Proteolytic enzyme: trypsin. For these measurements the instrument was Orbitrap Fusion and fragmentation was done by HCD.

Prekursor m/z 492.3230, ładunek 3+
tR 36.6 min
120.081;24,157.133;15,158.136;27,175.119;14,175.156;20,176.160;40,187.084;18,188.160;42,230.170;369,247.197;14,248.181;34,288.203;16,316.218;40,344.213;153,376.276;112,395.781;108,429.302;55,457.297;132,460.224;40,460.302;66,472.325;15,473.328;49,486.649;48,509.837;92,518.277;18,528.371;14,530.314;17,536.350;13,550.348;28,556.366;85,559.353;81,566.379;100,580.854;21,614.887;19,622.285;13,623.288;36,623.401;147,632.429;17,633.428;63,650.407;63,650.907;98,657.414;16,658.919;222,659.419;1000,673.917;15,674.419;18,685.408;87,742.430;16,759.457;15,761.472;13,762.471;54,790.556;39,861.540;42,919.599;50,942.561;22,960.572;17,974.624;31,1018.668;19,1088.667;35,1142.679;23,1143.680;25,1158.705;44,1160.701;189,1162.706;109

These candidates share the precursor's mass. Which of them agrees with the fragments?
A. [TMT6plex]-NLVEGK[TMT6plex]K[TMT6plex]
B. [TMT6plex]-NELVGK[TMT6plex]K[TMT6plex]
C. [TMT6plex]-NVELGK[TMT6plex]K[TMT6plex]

Answer: A
Matched b and y ions: 14 for A, 8 for B and 8 for C.

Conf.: very strong, 99%
Peak identities:
ion	m/z
y1+	376.276
y3+	790.556
y3++	395.781
y4+	919.599
y4++	460.302
y5+	1018.668
y5++	509.837
y6++	566.379
b1+	344.213
b2+	457.297
b3+	556.366
b4+	685.408
b5+	742.430
b6++	550.348
a1+	316.218
a2+	429.302
a3+	528.371
a4+	657.414
precursor-NH3+++	486.649
tag ion	230.170